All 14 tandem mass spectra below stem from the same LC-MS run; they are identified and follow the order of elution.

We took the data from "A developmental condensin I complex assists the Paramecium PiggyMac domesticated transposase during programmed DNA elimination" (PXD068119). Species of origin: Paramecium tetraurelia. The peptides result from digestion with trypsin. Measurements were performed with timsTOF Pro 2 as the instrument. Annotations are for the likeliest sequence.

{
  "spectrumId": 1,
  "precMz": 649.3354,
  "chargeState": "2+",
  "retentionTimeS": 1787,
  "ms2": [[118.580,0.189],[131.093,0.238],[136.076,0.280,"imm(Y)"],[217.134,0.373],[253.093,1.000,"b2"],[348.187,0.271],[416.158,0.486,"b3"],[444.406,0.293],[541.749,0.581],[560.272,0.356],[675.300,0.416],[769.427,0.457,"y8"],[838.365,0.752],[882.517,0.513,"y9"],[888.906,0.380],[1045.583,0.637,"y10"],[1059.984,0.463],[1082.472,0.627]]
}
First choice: DHYLGQPAAGIR
Probability: 0.90
Modifications: none | Bond coverage: 3 of 11 | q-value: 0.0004 | Precursor neutral mass: 1296.656 Da

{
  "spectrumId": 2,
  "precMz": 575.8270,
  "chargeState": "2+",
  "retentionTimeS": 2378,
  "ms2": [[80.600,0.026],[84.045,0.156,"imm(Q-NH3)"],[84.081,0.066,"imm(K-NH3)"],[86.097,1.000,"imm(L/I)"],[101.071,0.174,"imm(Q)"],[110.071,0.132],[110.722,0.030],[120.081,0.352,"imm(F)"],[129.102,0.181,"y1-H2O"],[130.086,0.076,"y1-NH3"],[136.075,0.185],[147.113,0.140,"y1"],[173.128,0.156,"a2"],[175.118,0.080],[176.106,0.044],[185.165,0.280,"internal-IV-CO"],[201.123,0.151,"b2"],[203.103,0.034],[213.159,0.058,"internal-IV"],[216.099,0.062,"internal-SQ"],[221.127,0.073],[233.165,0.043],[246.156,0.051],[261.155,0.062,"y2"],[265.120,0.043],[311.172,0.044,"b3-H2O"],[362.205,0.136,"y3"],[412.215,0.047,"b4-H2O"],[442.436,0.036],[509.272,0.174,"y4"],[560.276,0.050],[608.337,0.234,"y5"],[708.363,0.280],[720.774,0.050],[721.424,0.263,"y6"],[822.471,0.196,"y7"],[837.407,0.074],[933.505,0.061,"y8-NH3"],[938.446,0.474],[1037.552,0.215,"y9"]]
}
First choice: ISQTIVFTNK
Probability: 0.99
Modifications: none | Bond coverage: 9 of 9 | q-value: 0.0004 | Precursor neutral mass: 1149.639 Da

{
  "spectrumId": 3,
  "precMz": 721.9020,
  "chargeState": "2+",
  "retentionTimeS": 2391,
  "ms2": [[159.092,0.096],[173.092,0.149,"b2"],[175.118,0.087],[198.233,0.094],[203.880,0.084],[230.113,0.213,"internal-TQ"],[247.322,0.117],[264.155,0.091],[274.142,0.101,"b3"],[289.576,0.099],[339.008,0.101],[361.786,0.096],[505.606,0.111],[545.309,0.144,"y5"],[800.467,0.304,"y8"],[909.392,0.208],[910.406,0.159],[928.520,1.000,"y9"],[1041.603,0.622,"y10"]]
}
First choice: TATQIQAALAQQAK
Probability: 0.90
Modifications: none | Bond coverage: 6 of 13 | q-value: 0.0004 | Precursor neutral mass: 1441.789 Da

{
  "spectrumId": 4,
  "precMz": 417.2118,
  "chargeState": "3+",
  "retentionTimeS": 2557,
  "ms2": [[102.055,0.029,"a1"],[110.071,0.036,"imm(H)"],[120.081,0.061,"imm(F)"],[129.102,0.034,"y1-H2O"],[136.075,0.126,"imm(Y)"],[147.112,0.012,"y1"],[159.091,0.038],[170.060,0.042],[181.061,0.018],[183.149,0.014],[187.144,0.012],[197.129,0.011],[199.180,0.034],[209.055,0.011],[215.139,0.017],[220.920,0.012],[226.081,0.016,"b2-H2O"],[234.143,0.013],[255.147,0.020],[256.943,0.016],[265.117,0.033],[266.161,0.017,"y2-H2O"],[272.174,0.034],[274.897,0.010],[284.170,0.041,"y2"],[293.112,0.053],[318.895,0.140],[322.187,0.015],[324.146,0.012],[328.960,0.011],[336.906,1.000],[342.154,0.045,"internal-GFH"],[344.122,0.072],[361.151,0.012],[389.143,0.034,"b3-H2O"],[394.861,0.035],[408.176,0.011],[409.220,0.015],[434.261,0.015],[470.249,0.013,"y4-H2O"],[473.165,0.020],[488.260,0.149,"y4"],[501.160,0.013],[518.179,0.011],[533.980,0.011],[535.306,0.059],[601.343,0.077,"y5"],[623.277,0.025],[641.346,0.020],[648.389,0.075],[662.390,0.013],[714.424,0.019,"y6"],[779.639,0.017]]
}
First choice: ENYELIGFHK
Probability: 0.99
Modifications: none | Bond coverage: 5 of 9 | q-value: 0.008 | Precursor neutral mass: 1248.614 Da

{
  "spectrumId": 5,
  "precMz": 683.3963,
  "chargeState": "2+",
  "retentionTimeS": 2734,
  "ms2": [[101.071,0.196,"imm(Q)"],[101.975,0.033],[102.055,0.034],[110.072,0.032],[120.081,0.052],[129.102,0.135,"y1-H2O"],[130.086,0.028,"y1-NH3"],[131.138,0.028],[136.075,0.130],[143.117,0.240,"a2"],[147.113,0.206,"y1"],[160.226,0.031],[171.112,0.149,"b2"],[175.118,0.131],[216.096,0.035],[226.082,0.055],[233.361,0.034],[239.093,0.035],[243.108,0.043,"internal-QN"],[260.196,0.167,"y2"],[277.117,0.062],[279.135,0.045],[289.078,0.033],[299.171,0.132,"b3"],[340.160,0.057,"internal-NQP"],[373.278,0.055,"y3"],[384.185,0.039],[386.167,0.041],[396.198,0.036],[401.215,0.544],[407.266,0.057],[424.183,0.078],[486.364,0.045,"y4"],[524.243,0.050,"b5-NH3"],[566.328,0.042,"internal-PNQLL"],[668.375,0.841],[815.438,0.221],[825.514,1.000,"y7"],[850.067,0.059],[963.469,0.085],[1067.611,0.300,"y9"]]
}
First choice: GLQNQPNQLLLK
Probability: 0.99
Modifications: none | Bond coverage: 7 of 11 | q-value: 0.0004 | Precursor neutral mass: 1364.778 Da

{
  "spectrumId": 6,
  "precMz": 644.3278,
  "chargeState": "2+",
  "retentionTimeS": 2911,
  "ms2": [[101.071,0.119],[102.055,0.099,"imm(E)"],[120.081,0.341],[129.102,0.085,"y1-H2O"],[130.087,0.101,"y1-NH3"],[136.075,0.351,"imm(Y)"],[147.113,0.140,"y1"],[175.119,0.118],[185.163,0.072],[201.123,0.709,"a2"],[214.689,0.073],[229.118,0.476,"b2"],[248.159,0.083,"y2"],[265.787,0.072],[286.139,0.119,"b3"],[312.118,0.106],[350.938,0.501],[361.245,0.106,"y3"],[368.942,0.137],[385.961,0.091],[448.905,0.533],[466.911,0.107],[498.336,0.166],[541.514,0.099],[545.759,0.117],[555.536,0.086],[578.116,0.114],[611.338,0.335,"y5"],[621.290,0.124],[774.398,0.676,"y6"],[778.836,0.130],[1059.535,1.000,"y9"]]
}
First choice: VEGEVYSYLTK
Probability: 0.99
Modifications: none | Bond coverage: 7 of 10 | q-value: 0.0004 | Precursor neutral mass: 1286.641 Da

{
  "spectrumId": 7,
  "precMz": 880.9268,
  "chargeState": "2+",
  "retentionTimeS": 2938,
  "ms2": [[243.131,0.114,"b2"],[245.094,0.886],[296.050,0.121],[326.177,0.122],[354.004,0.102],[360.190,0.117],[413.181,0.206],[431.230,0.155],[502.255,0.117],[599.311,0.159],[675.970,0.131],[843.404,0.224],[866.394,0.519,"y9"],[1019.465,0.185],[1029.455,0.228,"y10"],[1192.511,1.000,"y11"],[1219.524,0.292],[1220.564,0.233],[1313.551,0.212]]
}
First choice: EIINVYYGTTSGNSSR
Probability: 0.90
Modifications: none | Bond coverage: 4 of 15 | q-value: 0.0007 | Precursor neutral mass: 1759.839 Da

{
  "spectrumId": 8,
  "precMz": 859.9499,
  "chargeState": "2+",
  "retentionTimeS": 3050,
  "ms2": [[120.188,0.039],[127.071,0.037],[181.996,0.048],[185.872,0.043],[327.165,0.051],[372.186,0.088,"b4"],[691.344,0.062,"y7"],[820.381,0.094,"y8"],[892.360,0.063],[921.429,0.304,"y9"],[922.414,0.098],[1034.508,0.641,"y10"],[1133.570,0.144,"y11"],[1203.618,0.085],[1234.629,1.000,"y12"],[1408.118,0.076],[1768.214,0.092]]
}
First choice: LSNGITVLTESASSPSR
Probability: 0.90
Modifications: none | Bond coverage: 7 of 16 | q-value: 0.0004 | Precursor neutral mass: 1717.885 Da

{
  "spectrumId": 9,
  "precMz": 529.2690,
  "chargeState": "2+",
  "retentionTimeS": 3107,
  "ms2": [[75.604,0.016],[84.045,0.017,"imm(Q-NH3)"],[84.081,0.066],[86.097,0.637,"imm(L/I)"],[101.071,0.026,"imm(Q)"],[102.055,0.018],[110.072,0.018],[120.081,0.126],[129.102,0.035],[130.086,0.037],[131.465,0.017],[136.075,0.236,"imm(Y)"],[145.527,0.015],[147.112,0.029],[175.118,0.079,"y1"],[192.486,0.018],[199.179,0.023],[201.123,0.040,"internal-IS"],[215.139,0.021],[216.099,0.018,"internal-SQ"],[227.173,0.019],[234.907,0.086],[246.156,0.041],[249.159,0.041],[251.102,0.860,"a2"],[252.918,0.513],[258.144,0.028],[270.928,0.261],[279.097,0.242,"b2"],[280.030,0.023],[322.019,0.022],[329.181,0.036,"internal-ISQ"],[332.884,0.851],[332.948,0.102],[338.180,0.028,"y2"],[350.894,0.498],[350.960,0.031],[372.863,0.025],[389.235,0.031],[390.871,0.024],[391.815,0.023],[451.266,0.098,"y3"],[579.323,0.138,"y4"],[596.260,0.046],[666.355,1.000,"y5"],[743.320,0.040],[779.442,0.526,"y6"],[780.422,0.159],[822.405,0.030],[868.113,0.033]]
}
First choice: DYISQIYR
Probability: 0.99
Modifications: none | Bond coverage: 6 of 7 | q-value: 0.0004 | Precursor neutral mass: 1056.523 Da

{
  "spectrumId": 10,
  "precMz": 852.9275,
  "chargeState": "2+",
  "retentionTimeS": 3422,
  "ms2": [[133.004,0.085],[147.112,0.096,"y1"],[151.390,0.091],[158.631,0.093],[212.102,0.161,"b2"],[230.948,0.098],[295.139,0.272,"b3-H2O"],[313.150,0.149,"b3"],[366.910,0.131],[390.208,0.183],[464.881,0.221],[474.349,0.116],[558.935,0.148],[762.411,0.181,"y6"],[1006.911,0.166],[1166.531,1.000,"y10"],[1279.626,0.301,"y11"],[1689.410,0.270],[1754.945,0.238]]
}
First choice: NPTLISDSDIQTLC[Carbamidomethyl]K
Probability: 0.90
Modifications: carbamidomethylation on C14 | Bond coverage: 6 of 14 | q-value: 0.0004 | Precursor neutral mass: 1703.840 Da

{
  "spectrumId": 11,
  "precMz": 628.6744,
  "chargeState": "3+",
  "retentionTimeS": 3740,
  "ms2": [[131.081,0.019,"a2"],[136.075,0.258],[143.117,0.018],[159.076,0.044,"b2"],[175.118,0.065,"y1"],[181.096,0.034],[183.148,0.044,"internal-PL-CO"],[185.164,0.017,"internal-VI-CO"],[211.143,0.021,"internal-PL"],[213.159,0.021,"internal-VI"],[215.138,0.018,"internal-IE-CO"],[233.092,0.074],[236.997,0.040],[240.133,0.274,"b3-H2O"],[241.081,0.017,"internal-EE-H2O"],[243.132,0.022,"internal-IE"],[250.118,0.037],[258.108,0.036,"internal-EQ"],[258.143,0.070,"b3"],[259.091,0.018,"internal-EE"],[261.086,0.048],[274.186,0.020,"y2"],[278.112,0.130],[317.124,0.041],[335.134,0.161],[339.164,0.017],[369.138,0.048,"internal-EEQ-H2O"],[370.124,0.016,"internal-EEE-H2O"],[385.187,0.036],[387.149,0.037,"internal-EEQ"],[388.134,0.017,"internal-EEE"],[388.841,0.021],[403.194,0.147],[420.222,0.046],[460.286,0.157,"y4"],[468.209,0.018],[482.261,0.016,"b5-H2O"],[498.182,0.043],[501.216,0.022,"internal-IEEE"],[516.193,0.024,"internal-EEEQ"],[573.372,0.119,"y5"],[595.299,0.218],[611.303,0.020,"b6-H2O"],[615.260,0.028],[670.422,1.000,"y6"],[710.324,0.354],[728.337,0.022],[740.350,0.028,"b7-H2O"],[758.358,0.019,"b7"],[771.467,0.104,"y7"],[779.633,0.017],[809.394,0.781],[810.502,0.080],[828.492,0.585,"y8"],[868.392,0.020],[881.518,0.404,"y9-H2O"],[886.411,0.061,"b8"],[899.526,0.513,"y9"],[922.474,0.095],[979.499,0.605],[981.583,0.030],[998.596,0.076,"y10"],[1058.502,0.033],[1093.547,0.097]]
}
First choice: GTVIEEEQVAGTPLSVVR
Probability: 0.99
Modifications: none | Bond coverage: 12 of 17 | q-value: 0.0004 | Precursor neutral mass: 1883.001 Da
Looks chimeric with: YNGIVDC[Carbamidomethyl]FIR/2 at m/z 628.81, with 278.11 b2, 335.13 b3, 595.30 y4, 710.32 y5, 809.39 y6, 922.47 y7, 979.50 y8, 1093.55 y9

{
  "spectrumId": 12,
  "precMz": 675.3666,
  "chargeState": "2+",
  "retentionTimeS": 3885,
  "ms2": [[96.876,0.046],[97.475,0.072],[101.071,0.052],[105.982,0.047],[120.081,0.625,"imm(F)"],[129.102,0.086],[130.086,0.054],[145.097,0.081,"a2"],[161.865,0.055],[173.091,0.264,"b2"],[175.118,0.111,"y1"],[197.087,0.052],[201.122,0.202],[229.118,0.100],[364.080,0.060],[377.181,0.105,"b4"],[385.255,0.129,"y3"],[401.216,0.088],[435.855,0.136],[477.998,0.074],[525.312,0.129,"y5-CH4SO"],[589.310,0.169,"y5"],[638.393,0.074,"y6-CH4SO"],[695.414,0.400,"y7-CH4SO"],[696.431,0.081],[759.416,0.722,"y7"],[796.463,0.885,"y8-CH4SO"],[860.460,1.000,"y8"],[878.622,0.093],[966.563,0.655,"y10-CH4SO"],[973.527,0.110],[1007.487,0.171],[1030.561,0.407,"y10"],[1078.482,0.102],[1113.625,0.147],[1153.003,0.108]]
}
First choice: TAFGLTGLGM[Oxidation]PLR
Probability: 0.99
Modifications: oxidation on M10 | Bond coverage: 8 of 12 | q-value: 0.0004 | Precursor neutral mass: 1348.719 Da

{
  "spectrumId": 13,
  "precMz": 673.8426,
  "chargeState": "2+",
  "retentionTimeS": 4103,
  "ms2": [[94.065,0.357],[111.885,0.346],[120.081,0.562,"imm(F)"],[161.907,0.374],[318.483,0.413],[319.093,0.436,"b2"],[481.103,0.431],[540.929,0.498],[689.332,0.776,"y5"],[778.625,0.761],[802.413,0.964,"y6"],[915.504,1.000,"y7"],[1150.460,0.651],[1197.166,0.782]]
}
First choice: [Acetyl]-M[Oxidation]EIIIHTFER
Probability: 0.90
Modifications: acetylation on the N-terminus and oxidation on M1 | Bond coverage: 4 of 9 | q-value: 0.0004 | Precursor neutral mass: 1345.671 Da

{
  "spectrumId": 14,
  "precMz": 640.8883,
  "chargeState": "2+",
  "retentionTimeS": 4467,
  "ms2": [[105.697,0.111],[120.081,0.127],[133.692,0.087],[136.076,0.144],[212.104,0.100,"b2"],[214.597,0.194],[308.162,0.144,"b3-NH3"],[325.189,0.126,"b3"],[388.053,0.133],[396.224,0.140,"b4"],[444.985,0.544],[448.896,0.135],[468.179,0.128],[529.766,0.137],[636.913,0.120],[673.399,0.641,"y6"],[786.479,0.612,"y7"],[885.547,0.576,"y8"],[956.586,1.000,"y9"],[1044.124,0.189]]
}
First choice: NPLAVLSLAVQR
Probability: 0.90
Modifications: none | Bond coverage: 5 of 11 | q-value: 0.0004 | Precursor neutral mass: 1279.762 Da